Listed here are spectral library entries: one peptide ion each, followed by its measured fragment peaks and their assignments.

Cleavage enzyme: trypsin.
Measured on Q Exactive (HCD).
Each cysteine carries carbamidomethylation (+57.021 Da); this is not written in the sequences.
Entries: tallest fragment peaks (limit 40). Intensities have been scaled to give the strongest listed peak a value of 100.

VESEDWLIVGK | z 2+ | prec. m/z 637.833
96.78:16
102.06:34 [imm(E)]
120.08:74
129.10:35 [y1-18]
136.08:24
143.12:31
147.11:23 [y1]
159.09:19 [imm(W)]
171.08:14
171.11:22
173.13:28
175.12:33
183.11:12
189.09:30
199.18:17
201.12:100 [a2]
204.13:32 [y2]
215.14:18
217.08:32
228.13:18
229.12:64 [b2]
243.13:13
283.14:15
284.20:16
303.20:23 [y3]
416.28:16 [y4]
500.25:15
589.33:19
629.30:14
715.45:12 [y6]
718.38:24
728.42:14
789.41:37
796.40:12
813.42:13
860.44:35
874.43:12
989.49:14
990.49:19
1046.55:47 [y9]
Confidence in the match: confident, 99%